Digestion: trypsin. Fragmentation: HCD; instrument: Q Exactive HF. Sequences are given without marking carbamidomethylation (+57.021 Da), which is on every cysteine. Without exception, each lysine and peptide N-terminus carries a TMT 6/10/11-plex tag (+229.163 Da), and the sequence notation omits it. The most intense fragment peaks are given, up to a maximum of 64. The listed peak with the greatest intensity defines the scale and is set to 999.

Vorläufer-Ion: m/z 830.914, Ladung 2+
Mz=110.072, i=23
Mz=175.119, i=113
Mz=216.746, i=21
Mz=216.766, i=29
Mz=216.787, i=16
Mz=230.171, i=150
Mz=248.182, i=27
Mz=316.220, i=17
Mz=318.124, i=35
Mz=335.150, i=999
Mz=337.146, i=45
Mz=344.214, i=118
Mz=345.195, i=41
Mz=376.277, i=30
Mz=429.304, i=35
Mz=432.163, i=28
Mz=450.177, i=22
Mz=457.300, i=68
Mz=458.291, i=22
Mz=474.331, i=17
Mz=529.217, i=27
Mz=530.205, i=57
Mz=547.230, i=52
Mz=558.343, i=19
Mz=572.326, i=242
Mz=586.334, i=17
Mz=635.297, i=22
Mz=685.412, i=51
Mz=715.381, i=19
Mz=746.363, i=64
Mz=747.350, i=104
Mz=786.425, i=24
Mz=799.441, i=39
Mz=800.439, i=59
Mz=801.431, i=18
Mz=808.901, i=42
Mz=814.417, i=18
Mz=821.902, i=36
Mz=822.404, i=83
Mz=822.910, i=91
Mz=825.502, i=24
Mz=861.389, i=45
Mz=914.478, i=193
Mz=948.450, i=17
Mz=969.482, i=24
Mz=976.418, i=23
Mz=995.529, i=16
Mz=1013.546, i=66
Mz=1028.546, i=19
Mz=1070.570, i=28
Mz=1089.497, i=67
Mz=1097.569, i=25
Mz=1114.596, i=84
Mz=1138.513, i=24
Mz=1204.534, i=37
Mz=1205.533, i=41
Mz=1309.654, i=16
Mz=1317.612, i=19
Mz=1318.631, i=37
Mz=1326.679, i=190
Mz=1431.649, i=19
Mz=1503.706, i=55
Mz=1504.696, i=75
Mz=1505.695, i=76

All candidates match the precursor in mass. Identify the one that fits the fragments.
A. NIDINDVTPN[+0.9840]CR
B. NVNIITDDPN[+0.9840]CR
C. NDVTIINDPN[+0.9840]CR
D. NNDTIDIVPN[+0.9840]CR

Option A. How many b and y ions does each candidate match? 17 for A, 8 for B, 8 for C and 8 for D.

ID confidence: almost certain
Fragment ions: {"175.12": "y1", "230.17": "tag ion", "316.22": "a1", "318.12": "y2-NH3", "335.15": "y2", "344.21": "b1", "429.30": "a2", "432.16": "y3-H2O", "450.18": "y3", "457.30": "b2", "529.22": "y4-H2O", "530.21": "y4-NH3", "547.23": "y4", "572.33": "b3", "685.41": "b4", "747.35": "y6", "821.90": "prec-H2O(2+)", "822.40": "prec-NH3(2+)", "822.91": "prec-NH3(2+) 13C", "914.48": "b6", "976.42": "y8", "995.53": "b7-H2O", "1013.55": "b7", "1089.50": "y9", "1097.57": "b8-NH3", "1114.60": "b8", "1204.53": "y10", "1205.53": "y10 13C", "1309.65": "b10-NH3", "1317.61": "y11", "1326.68": "b10"}